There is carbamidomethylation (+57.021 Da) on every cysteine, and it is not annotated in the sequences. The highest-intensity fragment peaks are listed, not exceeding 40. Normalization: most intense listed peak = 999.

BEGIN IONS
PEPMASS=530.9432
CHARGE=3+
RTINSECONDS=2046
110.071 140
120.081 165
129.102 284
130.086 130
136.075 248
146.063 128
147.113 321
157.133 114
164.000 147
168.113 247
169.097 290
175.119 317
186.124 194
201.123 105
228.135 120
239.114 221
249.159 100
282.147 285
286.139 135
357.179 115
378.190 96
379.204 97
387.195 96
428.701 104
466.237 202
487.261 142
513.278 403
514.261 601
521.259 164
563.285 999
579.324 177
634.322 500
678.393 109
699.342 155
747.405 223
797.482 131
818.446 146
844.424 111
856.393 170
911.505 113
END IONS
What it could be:
1) [+42.0106]-MQKEITALAPSTMK, probability 99%
Modified residues: acetylation on the N-terminus
Explained intensity: 45%
Backbone bonds with an ion: 7 of 13
Peaks accounted for: 129.102 y1-H2O | 130.086 y1-NH3 | 146.063 a1 | 147.113 y1 | 282.147 y5++ | 286.139 PST internal | 357.179 APST internal | 378.190 b6-H2O++ | 379.204 y3 | 387.195 b6++ | 466.237 y4 | 563.285 y5 | 634.322 y6 | 747.405 y7 | 818.446 y8 | 844.424 b7

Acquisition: The analysed material came from Homo sapiens. Protease used: trypsin. MS/MS fragmentation: HCD.